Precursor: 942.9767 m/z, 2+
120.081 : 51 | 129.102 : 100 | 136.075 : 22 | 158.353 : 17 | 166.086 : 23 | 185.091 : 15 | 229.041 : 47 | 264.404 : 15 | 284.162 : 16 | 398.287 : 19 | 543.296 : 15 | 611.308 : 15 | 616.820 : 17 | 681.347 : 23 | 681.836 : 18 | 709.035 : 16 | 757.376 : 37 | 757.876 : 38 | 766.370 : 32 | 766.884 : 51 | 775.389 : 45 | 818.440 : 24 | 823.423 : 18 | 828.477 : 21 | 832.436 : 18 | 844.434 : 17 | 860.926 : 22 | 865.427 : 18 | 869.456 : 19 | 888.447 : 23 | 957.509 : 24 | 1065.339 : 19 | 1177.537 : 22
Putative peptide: KIRPGEFEQFESTIGF
Match confidence: secure
Modifications: none
Elemental formula: C87H129N21O26
Calculated mass: 1883.9418 Da
Error: -1.5 ppm
Share of listed intensity explained: 39%
Source protein: Band 4.1-like protein 3 (EPB41L3, Q9Y2J2)
Organism: Homo sapiens
Observed mass: 1883.939 Da
Stretches of unproven order: K1-R3, P4-F7, S12-T13, I14-G15
Ions assigned:
m/z 120.081: F immonium
m/z 166.086: y1
m/z 398.287: b3
m/z 543.296: b9++
m/z 616.820: b10++
m/z 681.347: b11++
m/z 766.370: b13-H2O++
m/z 766.884: b13-NH3++
m/z 775.389: b13++
m/z 823.423: b14-NH3++
m/z 828.477: b7
m/z 957.509: b8

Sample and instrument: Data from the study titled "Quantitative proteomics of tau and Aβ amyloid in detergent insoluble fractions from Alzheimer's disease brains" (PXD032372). The sample derives from Homo sapiens. The sample: material: frontal cortex; clinical group: Alzheimer's disease. The sample was digested using Lys-N. For these measurements the instrument was Orbitrap Eclipse and fragmentation was done by HCD.